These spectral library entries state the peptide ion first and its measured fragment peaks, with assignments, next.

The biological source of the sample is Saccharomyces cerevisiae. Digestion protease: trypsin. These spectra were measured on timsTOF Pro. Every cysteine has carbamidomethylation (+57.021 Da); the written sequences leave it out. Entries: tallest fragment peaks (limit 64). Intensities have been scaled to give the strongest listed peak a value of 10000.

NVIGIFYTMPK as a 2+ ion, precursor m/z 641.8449
* 1069.575 -> 6118 "y9"
* 1069.537 -> 435
* 959.485 -> 1191
* 957.527 -> 1176
* 956.489 -> 10000 "y8"
* 944.497 -> 443
* 928.506 -> 378
* 899.463 -> 822 "y7"
* 798.404 -> 467
* 792.403 -> 588
* 786.382 -> 3962 "y6"
* 786.349 -> 370
* 713.337 -> 547
* 695.315 -> 1176
* 686.340 -> 386
* 685.321 -> 596
* 673.364 -> 322
* 667.384 -> 306
* 639.314 -> 2568 "y5"
* 638.350 -> 467
* 621.310 -> 282 "y5-H2O"
* 615.810 -> 837
* 610.299 -> 314
* 601.234 -> 564
* 589.807 -> 1014
* 583.302 -> 483
* 582.290 -> 813
* 555.311 -> 274
* 554.294 -> 1031
* 549.303 -> 515
* 541.323 -> 362
* 537.293 -> 483
* 535.798 -> 684 "y9++ isotope"
* 535.297 -> 564 "y9++"
* 520.290 -> 378
* 507.256 -> 499
* 499.204 -> 701
* 498.278 -> 982
* 494.317 -> 515
* 482.250 -> 636
* 481.243 -> 362 "internal-GIFY"
* 478.242 -> 451
* 476.256 -> 1626 "y4"
* 470.315 -> 757
* 469.314 -> 427
* 469.207 -> 507
* 453.294 -> 1006
* 450.734 -> 789
* 424.220 -> 362 "internal-IFY"
* 421.218 -> 580
* 413.182 -> 427
* 412.187 -> 918 "internal-FYT"
* 411.200 -> 314
* 394.176 -> 395 "internal-FYT-H2O"
* 378.148 -> 1248
* 375.203 -> 805 "y3"
* 356.230 -> 459
* 350.171 -> 411
* 318.179 -> 1377 "internal-GIF"
* 311.181 -> 628
* 298.162 -> 676
* 272.159 -> 652
* 244.166 -> 1747 "y2"
* 214.118 -> 411 "b2"
How sure: secure, 99%

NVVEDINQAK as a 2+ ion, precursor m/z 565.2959
* 1112.550 -> 1106
* 1025.523 -> 909
* 916.473 -> 10000 "y8"
* 916.420 -> 704
* 911.343 -> 238
* 904.426 -> 309
* 899.442 -> 247 "y8-NH3"
* 886.489 -> 238
* 885.444 -> 235
* 846.366 -> 241
* 826.335 -> 469
* 818.376 -> 533
* 817.401 -> 6533 "y7"
* 816.393 -> 235
* 799.396 -> 363 "y7-H2O"
* 744.380 -> 328
* 741.371 -> 257
* 715.301 -> 331
* 709.316 -> 286
* 700.333 -> 264
* 699.321 -> 299
* 689.332 -> 511
* 688.360 -> 3105 "y6"
* 676.316 -> 286
* 671.328 -> 421 "y6-NH3"
* 655.276 -> 251
* 653.290 -> 286
* 644.294 -> 392
* 636.298 -> 247
* 620.297 -> 247
* 616.336 -> 257
* 575.340 -> 312
* 573.331 -> 1193 "y5"
* 572.251 -> 270
* 571.269 -> 617
* 558.305 -> 328
* 554.235 -> 247
* 549.270 -> 396
* 548.276 -> 260
* 547.737 -> 598
* 542.786 -> 421
* 533.673 -> 235
* 522.241 -> 270
* 513.267 -> 415
* 484.250 -> 309
* 473.205 -> 264
* 460.250 -> 845 "y4"
* 458.742 -> 437 "y8++"
* 457.243 -> 350
* 444.284 -> 305
* 443.755 -> 270
* 427.223 -> 980
* 424.178 -> 309
* 412.182 -> 267
* 400.204 -> 264 "y7-H2O++"
* 388.259 -> 244
* 358.215 -> 276
* 343.157 -> 620 "internal-DIN"
* 313.185 -> 913 "b3"
* 301.150 -> 293
* 279.135 -> 293
* 231.062 -> 257
* 215.084 -> 299
* 214.117 -> 559 "b2"
How sure: secure, 99%

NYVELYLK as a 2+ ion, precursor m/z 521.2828
* 937.500 -> 1553
* 927.513 -> 1038 "y7"
* 913.469 -> 193
* 815.460 -> 436
* 799.383 -> 238
* 764.452 -> 9385 "y6"
* 751.524 -> 512
* 746.439 -> 504 "y6-H2O"
* 717.408 -> 268
* 668.348 -> 191
* 665.382 -> 10000 "y5"
* 665.346 -> 198
* 652.327 -> 293
* 649.385 -> 276
* 647.374 -> 1650 "y5-H2O"
* 585.254 -> 750
* 570.799 -> 223
* 561.275 -> 276
* 537.323 -> 268
* 536.342 -> 3816 "y4"
* 519.278 -> 640 "internal-ELYL"
* 515.247 -> 236
* 506.230 -> 334
* 504.258 -> 3979
* 491.290 -> 258
* 483.251 -> 313
* 477.265 -> 311
* 472.173 -> 605
* 466.299 -> 203
* 466.251 -> 208
* 451.225 -> 223
* 440.217 -> 258
* 430.158 -> 226
* 423.259 -> 2646 "y3"
* 406.198 -> 865 "internal-ELY"
* 402.168 -> 263
* 399.751 -> 211
* 386.223 -> 206
* 384.232 -> 311
* 377.179 -> 685 "b3"
* 343.172 -> 246
* 342.201 -> 2092 "internal-VEL"
* 341.220 -> 248
* 332.166 -> 326
* 318.140 -> 517
* 315.132 -> 875
* 278.114 -> 843 "b2"
* 278.100 -> 406
* 277.149 -> 198
* 263.140 -> 359 "internal-YV"
* 260.196 -> 1676 "y2"
* 253.129 -> 291
* 251.101 -> 266
* 250.135 -> 446
* 250.127 -> 730
* 250.118 -> 2278 "a2"
* 249.160 -> 534
* 244.163 -> 283
* 243.134 -> 406 "internal-EL"
* 237.086 -> 233
* 233.086 -> 216
* 230.125 -> 381
* 216.067 -> 196
* 204.139 -> 203
How sure: secure, 99%